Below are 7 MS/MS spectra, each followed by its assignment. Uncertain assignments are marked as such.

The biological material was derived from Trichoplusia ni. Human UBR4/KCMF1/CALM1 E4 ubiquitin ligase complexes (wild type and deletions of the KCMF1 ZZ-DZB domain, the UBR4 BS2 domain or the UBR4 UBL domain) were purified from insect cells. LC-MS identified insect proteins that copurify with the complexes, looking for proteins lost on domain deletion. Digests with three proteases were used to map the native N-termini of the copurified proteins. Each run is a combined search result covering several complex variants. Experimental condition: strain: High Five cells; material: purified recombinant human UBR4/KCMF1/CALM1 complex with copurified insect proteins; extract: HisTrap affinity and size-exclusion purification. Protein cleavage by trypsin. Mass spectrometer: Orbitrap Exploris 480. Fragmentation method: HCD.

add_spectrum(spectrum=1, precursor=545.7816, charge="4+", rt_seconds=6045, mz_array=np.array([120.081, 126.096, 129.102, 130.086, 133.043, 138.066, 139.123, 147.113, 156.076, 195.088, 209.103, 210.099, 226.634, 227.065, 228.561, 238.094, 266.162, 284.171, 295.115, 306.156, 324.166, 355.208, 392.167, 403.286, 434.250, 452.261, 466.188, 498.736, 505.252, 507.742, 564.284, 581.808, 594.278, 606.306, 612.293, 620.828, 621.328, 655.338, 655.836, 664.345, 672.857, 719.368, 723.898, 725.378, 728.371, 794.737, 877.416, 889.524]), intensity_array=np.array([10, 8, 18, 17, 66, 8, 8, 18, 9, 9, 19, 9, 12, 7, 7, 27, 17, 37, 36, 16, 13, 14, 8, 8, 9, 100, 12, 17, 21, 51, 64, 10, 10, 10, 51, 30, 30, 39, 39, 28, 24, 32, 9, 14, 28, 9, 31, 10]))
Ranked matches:
1. (+43.01)-GHGPLTEAAHLLSQIC(+57.02)PAHK (90%)
Modifications: carbamylation on the N-terminus and carbamidomethylation on C16; Elemental formula: C94H150N30O28S; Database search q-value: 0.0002; From protein: ubiquitinyl hydrolase 1 (LOC113492721, A0A7E5VD15); Species: Trichoplusia ni
Fragment matches: [(147.113, "y1"), (284.171, "y2"), (355.208, "y3"), (452.261, "y4"), (226.634, "y4++"), (612.293, "y5"), (725.378, "y6"), (238.094, "b2"), (295.115, "b3"), (392.167, "b4"), (505.252, "b5"), (606.306, "b6"), (877.416, "b9"), (507.742, "b10++"), (564.284, "b11++"), (620.828, "b12++"), (664.345, "b13++"), (728.371, "b14++"), (129.102, "y1-H2O"), (130.086, "y1-NH3"), (266.162, "y2-H2O"), (434.250, "y4-H2O"), (498.736, "b10-H2O++"), (655.338, "b13-H2O++"), (719.368, "b14-H2O++"), (210.099, "a2"), (195.088, "int HG"), (209.103, "int AH"), (306.156, "int PAH"), (466.188, "int C(+57.02)PAH"), (133.043, "Imm-C(cam)"), (621.328, "b12++ isotope"), (655.836, "b13-H2O++ isotope")]

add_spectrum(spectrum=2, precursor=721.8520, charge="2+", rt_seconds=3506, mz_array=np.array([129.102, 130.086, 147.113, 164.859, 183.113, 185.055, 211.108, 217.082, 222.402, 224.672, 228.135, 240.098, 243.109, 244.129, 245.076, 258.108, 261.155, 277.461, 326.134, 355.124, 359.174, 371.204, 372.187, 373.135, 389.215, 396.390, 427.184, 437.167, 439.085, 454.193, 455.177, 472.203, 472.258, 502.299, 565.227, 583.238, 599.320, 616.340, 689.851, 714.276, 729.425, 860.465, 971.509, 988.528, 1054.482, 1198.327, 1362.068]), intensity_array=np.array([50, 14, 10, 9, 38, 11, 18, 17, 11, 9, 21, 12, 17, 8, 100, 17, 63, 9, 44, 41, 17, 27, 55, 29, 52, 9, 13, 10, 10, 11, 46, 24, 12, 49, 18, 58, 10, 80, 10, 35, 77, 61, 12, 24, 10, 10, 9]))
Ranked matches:
1. (-18.01)-EVDEQMLNIQNK (75%)
Fragment matches: [(147.113, "y1"), (261.155, "y2"), (389.215, "y3"), (502.299, "y4"), (616.340, "y5"), (729.425, "y6"), (860.465, "y7"), (988.528, "y8"), (211.108, "b2"), (326.134, "b3"), (455.177, "b4"), (583.238, "b5"), (714.276, "b6"), (1054.482, "b9"), (129.102, "y1-H2O"), (130.086, "y1-NH3"), (244.129, "y2-NH3"), (371.204, "y3-H2O"), (372.187, "y3-NH3"), (599.320, "y5-NH3"), (437.167, "b4-H2O"), (565.227, "b5-H2O"), (183.113, "a2"), (427.184, "a4"), (217.082, "int DE-CO"), (228.135, "int LN"), (240.098, "int EQ-H2O"), (243.109, "int QN"), (245.076, "int DE"), (258.108, "int EQ"), (355.124, "int DEQ-H2O"), (359.174, "int MLN"), (373.135, "int DEQ"), (472.203, "int VDEQ"), (472.258, "int MLNI")]

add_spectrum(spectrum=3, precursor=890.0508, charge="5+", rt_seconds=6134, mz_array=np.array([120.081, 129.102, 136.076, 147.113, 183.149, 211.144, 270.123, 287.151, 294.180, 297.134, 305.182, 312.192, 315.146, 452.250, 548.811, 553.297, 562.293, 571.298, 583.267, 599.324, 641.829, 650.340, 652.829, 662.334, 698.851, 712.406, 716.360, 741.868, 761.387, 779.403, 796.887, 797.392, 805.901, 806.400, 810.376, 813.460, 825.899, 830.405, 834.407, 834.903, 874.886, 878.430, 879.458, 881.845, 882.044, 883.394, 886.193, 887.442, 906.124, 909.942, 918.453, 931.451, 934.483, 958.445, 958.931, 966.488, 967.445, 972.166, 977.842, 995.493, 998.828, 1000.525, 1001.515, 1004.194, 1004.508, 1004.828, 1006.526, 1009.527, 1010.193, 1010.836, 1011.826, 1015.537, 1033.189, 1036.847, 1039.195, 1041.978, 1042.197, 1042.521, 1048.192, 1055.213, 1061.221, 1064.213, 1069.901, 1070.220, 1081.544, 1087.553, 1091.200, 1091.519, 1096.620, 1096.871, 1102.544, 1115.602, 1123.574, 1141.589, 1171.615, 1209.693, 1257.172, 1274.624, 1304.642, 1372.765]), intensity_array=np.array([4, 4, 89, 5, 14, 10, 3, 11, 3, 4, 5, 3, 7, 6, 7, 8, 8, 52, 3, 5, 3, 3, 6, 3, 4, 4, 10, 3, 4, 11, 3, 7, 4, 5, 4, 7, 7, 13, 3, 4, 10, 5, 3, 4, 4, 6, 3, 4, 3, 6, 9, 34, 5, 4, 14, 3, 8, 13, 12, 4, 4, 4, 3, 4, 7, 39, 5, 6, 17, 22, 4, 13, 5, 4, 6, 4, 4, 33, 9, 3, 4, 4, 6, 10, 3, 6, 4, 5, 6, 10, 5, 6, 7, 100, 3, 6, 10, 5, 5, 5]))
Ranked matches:
1. QWPARPGLQHQNS(+79.97)QGPAPSVTLNRTINLYPLTNYTFGTK (85%)
Modifications: phosphorylation on S13; Elemental formula: C196H302N57O60P; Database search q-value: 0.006; From protein: Cleavage and polyadenylation specificity factor subunit 5 (LOC113508922, A0A7E5X3X5); Species: Trichoplusia ni
Fragment matches: [(147.113, "y1"), (305.182, "y3"), (452.250, "y4"), (553.297, "y5"), (716.360, "y6"), (830.405, "y7"), (931.451, "y8"), (1141.589, "y10"), (571.298, "y10++"), (1304.642, "y11"), (652.829, "y11++"), (1115.602, "y19++"), (1257.172, "y22++"), (315.146, "b2"), (1171.615, "b10"), (650.340, "b11++"), (883.394, "b15++"), (967.445, "b17++"), (1048.192, "b28+++"), (1102.544, "b29+++"), (129.102, "y1-H2O"), (1123.574, "y10-H2O"), (562.293, "y10-H2O++"), (297.134, "b2-H2O"), (641.829, "b11-NH3++"), (698.851, "b12-NH3++"), (741.868, "b13-H3PO4++"), (805.901, "b14-H3PO4++"), (834.407, "b15-H3PO4++"), (874.886, "b15-NH3++"), (918.453, "b17-H3PO4++"), (958.445, "b17-H2O++"), (958.931, "b17-NH3++"), (287.151, "a2"), (183.149, "int PL-CO"), (211.144, "int PL"), (294.180, "int PLT-H2O"), (312.192, "int PLT"), (120.081, "Imm-F"), (136.076, "Imm-Y"), (806.400, "b14-H3PO4++ isotope"), (834.903, "b15-H3PO4++ isotope")]

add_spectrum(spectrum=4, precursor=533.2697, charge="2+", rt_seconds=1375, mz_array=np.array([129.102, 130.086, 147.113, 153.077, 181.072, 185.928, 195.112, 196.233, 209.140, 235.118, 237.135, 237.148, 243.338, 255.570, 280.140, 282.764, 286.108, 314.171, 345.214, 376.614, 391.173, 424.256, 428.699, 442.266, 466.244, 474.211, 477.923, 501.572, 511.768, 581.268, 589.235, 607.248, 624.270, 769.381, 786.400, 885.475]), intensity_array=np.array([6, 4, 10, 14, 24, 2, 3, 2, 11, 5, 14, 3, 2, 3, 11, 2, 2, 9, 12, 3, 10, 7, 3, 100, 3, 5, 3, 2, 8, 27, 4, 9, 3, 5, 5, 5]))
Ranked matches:
1. (+43.01)-HVQTDPPTK (85%)
Modifications: carbamylation on the N-terminus; Elemental formula: C45H72N14O16; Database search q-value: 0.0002; From protein: SWI/SNF complex subunit SMARCC2 (LOC113499562, A0A7E5W5W6); Species: Trichoplusia ni
Fragment matches: [(147.113, "y1"), (345.214, "y3"), (442.266, "y4"), (786.400, "y7"), (885.475, "y8"), (181.072, "b1"), (280.140, "b2"), (624.270, "b5"), (129.102, "y1-H2O"), (130.086, "y1-NH3"), (424.256, "y4-H2O"), (391.173, "b3-NH3"), (607.248, "b5-NH3"), (153.077, "a1"), (195.112, "int PP")]

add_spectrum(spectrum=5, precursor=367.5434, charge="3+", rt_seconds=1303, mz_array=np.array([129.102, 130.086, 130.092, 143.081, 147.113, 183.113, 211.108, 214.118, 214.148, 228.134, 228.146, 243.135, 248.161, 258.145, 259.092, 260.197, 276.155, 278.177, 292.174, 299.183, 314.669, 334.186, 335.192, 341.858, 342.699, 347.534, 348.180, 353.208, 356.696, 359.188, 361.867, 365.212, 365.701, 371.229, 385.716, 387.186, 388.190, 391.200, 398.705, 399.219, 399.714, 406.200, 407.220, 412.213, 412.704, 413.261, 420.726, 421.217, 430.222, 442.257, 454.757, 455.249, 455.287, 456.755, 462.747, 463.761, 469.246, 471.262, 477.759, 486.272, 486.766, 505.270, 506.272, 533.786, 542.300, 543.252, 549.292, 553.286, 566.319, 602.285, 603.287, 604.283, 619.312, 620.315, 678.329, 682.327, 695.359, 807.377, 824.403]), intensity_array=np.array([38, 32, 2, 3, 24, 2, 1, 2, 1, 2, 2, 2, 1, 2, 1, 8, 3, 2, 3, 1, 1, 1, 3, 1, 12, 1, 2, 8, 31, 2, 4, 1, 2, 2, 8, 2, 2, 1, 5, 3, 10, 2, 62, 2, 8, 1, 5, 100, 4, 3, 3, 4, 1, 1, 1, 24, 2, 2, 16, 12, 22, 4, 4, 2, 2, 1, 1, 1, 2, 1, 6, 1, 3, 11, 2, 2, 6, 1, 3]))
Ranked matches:
1. (+43.01)-VRRQEELK (85%)
Modifications: carbamylation on the N-terminus; Elemental formula: C45H81N17O15; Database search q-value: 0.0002; From protein: 40S ribosomal protein S6 (LOC113503306, A0A7E5WJQ8); Species: Trichoplusia ni
Fragment matches: [(147.113, "y1"), (260.197, "y2"), (143.081, "b1"), (299.183, "b2"), (455.287, "b3"), (228.146, "b3++"), (292.174, "b4++"), (356.696, "b5++"), (421.217, "b6++"), (477.759, "b7++"), (129.102, "y1-H2O"), (130.086, "y1-NH3"), (371.229, "y3-H2O"), (314.669, "y5-H2O++"), (471.262, "y7-NH3++"), (566.319, "b4-NH3"), (695.359, "b5-NH3"), (348.180, "b5-NH3++"), (824.403, "b6-NH3"), (412.213, "b6-H2O++"), (412.704, "b6-NH3++"), (469.246, "b7-NH3++"), (361.867, "prec-NH3+++"), (243.135, "int EL"), (259.092, "int EE"), (543.252, "int RQEE")]

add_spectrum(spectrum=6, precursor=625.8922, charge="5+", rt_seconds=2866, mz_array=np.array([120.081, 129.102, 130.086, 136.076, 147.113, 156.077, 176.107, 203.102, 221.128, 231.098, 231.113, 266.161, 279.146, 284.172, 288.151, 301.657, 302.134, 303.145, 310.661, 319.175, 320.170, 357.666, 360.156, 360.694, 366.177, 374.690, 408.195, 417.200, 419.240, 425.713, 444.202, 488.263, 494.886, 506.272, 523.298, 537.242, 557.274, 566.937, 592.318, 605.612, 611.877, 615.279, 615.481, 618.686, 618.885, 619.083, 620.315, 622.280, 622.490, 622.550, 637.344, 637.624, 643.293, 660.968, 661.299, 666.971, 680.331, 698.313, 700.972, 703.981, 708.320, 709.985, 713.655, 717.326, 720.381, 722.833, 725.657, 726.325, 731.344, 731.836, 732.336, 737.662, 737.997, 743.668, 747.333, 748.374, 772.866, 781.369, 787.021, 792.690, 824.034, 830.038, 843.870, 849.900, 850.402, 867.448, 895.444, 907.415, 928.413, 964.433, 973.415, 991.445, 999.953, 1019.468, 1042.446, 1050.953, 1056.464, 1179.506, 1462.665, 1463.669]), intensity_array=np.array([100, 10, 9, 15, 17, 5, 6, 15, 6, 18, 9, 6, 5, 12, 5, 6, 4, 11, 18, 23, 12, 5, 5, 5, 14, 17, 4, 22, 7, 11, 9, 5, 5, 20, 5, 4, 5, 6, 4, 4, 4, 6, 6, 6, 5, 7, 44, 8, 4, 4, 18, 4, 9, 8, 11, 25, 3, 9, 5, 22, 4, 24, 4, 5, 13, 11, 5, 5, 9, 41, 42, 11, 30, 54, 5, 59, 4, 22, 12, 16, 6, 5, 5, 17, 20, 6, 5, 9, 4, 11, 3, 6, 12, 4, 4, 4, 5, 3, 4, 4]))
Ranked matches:
1. YRVSNQFTEANDHVGYENYRHVC(+57.02)HK via the M+2 peak (99%)
Modifications: carbamidomethylation on C23; Elemental formula: C135H195N43O42S; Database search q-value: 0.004; From protein: THO complex subunit 2 (LOC113508377, A0A7E5X1X0); Species: Trichoplusia ni
Fragment matches: [(147.113, "y1"), (284.172, "y2"), (444.202, "y3"), (680.331, "y5"), (557.274, "y8++"), (1462.665, "y11"), (731.836, "y11++"), (781.369, "y12++"), (849.900, "y13++"), (566.937, "y13+++"), (907.415, "y14++"), (964.433, "y15++"), (643.293, "y15+++"), (999.953, "y16++"), (666.971, "y16+++"), (709.985, "y17+++"), (743.668, "y18+++"), (792.690, "y19+++"), (320.170, "b2"), (419.240, "b3"), (506.272, "b4"), (620.315, "b5"), (310.661, "b5++"), (748.374, "b6"), (374.690, "b6++"), (895.444, "b7"), (129.102, "y1-H2O"), (130.086, "y1-NH3"), (266.161, "y2-H2O"), (722.833, "y11-H2O++"), (991.445, "y16-NH3++"), (303.145, "b2-NH3"), (488.263, "b4-H2O"), (301.657, "b5-H2O++"), (731.344, "b6-NH3"), (366.177, "b6-NH3++"), (592.318, "a5"), (720.381, "a6"), (867.448, "a7"), (203.102, "int TE-CO"), (231.098, "int TE"), (302.134, "int TEA"), (120.081, "Imm-F"), (136.076, "Imm-Y"), (732.336, "y11++ isotope"), (850.402, "y13++ isotope"), (1463.669, "y11 isotope")]

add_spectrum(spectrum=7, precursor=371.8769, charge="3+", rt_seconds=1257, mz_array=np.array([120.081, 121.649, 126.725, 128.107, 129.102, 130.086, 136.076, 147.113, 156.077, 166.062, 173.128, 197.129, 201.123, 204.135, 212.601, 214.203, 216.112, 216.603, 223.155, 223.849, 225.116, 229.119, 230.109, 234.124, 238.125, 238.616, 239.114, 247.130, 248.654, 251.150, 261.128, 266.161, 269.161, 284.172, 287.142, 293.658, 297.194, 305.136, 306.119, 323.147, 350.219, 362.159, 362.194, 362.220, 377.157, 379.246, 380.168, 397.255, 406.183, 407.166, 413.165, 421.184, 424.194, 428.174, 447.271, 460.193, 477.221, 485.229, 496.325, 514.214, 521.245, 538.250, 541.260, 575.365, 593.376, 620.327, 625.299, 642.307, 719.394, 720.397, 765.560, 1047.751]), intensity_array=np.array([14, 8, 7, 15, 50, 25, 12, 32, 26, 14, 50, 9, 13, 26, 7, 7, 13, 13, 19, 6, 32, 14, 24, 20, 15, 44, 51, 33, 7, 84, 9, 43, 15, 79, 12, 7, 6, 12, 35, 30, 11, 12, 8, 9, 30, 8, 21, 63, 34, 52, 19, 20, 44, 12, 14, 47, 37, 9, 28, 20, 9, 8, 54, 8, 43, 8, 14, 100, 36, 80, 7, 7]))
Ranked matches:
1. (+57.02)-QHTPPVLHK (50%)
2. QH(+57.02)TPPVLHK (25%)
Fragment matches (top candidate): [(147.113, "y1"), (284.172, "y2"), (397.255, "y3"), (496.325, "y4"), (593.376, "y5"), (297.194, "y5++"), (323.147, "b2"), (424.194, "b3"), (212.601, "b3++"), (521.245, "b4"), (261.128, "b4++"), (129.102, "y1-H2O"), (130.086, "y1-NH3"), (266.161, "y2-H2O"), (379.246, "y3-H2O"), (305.136, "b2-H2O"), (306.119, "b2-NH3"), (406.183, "b3-H2O"), (407.166, "b3-NH3"), (350.219, "int VLH"), (447.271, "int PVLH")]